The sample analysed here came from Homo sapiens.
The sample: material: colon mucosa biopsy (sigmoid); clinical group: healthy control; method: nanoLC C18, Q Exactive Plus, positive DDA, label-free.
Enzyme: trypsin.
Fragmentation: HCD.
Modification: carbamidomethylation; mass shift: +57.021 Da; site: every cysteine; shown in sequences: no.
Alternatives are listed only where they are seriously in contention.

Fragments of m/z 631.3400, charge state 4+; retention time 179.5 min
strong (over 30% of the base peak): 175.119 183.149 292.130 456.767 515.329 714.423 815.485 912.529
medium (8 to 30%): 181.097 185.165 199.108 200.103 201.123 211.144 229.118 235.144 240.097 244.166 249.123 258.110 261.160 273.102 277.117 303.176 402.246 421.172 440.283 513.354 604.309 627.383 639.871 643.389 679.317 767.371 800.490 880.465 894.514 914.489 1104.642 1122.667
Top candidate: LAQQYYLVYQEPIPTAQLVQR as its M+1 isotope
Est. probability: 55%
Runners-up: LAQQYYLVYQ(deam)EPIPTAQLVQR - 35%
Organism: Homo sapiens
Matched peaks, assuming the first:
175.119: y(1)
181.097: internal PT-18
183.149: internal PI-28
199.108: internal PT
200.103: internal AQ
211.144: internal PI
240.097: internal QE-18
258.110: internal QE
292.130: internal QY
303.176: y(2)
402.246: y(3)
421.172: internal YQE
456.767: y(8)^2+
515.329: y(4)
604.309: b(5)
643.389: y(5)
714.423: y(6)
767.371: b(6)
815.485: y(7)
880.465: b(7)
894.514: y(8)-18
912.529: y(8)
1104.642: y(10)-18
1122.667: y(10)